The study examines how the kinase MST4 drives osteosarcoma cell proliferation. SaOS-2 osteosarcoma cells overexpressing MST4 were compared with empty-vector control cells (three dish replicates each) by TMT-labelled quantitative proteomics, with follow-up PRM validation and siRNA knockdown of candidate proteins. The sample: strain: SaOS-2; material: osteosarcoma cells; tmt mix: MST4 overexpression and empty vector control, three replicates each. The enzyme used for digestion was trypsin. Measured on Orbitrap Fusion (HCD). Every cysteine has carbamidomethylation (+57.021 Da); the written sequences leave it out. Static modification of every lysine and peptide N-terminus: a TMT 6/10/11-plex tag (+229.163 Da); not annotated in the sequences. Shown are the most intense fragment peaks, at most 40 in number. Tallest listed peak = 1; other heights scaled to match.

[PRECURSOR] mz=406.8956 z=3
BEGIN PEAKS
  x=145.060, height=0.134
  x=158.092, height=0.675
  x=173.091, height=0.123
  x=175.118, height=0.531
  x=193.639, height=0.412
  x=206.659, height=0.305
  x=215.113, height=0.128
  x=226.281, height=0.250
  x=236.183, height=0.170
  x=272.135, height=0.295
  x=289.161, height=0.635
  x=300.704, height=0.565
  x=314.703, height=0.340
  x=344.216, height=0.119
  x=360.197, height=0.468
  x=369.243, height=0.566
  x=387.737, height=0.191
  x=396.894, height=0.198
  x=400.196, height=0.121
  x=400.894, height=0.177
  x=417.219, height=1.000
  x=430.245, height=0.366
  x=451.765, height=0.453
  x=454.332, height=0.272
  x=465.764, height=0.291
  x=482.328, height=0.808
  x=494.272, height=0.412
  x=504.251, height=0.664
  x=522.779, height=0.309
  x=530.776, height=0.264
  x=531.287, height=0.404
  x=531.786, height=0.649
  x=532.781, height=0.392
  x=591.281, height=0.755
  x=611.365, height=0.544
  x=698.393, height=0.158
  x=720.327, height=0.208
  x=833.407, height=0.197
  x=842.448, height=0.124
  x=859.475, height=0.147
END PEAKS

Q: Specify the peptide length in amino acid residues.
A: Its length is 10 residues.

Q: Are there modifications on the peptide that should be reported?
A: Modifications to report: none.

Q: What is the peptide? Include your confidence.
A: RLESSGAGGR (99%)

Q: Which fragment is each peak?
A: 417.219 [y5], 482.328 [b2-17], 591.281 [y7], 158.092 [y1-17], 504.251 [y6], 289.161 [y3], 611.365 [b3-17], 175.118 [y1], 360.197 [y4], 494.272 [b8^2], 193.639 [b1^2], 430.245 [b6^2], 314.703 [b3^2], 522.779 [b9^2], 272.135 [y3-17], 465.764 [b7^2], 720.327 [y8], 833.407 [y9], 400.894 [precursor-18^3], 698.393 [b4-17], 859.475 [b6], 145.060 [int(SG)], 215.113 [y2-17], 842.448 [b6-17], 400.196 [y5-17]

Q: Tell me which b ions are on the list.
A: b1, b3, b6, b7, b8 and b9.